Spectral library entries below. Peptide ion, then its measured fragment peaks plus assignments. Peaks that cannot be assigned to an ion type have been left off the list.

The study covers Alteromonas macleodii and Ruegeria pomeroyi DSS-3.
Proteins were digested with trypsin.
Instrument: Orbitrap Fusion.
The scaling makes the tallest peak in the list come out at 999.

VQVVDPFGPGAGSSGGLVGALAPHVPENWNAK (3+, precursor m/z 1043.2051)
    pk 228.134 999 b2
    pk 858.409 783 y7
    pk 327.202 508 b3
    pk 1191.591 452 y10
    pk 1294.161 305 y27++
    pk 1172.090 175 y25++
    pk 1143.578 171 y24++
    pk 1503.775 169 y14
    pk 957.479 124 y8
    pk 211.107 122 b2-NH3
    pk 541.300 119 b5
    pk 1262.619 117 y11
    pk 1031.033 88 y21++
    pk 235.118 88 int PH
    pk 840.414 84 y7-H2O
    pk 1351.667 81 y28++
    pk 200.139 80 a2
    pk 1428.763 78 y13-H2O
    pk 596.297 77 y10++
    pk 213.159 77 int LV
    pk 1602.824 75 y15
    pk 185.165 75 int LV-CO
    pk 1375.687 60 y12
    pk 1285.653 45 y27-NH3++
    pk 426.272 41 b4
    pk 302.149 41 int PFG
    pk 632.314 41 y5
    pk 442.227 40 int QVVD
    pk 1135.054 36 y24-NH3++
    pk 213.086 35 int DP
    pk 527.260 33 int PFGPGA
    pk 197.127 33 int VP
    pk 199.107 33 int PE-CO
    pk 314.171 32 int VVD
    pk 842.436 29 b8
    pk 841.382 28 y7-NH3
    pk 332.189 27 y3
    pk 155.080 25 int GP
    pk 282.181 24 int LAP
    pk 227.102 23 int PE
    pk 310.178 21 b3-NH3
    pk 341.144 21 int PEN
    pk 169.133 16 int VP-CO
Assignment confidence: confident